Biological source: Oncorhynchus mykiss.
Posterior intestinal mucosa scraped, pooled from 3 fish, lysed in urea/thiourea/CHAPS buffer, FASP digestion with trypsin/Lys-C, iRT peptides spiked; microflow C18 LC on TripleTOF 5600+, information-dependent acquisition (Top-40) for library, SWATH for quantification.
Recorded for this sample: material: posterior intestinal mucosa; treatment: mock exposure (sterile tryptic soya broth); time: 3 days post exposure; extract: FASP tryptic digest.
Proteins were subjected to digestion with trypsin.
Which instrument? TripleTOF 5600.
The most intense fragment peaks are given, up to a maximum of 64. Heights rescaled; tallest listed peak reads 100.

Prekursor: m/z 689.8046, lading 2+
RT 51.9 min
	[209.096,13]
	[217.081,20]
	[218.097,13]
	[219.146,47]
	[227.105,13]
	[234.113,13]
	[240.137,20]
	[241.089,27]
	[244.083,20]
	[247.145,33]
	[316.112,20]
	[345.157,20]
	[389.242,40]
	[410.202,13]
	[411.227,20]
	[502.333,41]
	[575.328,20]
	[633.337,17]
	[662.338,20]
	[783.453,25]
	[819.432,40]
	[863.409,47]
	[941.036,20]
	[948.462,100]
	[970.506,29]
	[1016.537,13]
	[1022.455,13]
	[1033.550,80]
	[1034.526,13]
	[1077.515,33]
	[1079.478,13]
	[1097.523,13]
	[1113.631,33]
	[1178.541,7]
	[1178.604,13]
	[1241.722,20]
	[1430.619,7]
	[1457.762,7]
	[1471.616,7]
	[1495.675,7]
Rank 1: GDEEEDAMLELK
Reliability: 90%
Runners-up: nothing close
Modified residues: none; Molecular formula: C56H91N13O25S; Calculated mass: 1377.5970 Da; Precursor error: -1.7 ppm; Share of listed intensity explained: 28%; Bond coverage: 5 of 11; Taxon: Oncorhynchus mykiss; Precursor neutral mass: 1377.595 Da
Annotated peaks:
int(EDA)	316.112
y3	389.242
y4	502.333
y7	819.432
y8	948.462
y9	1077.515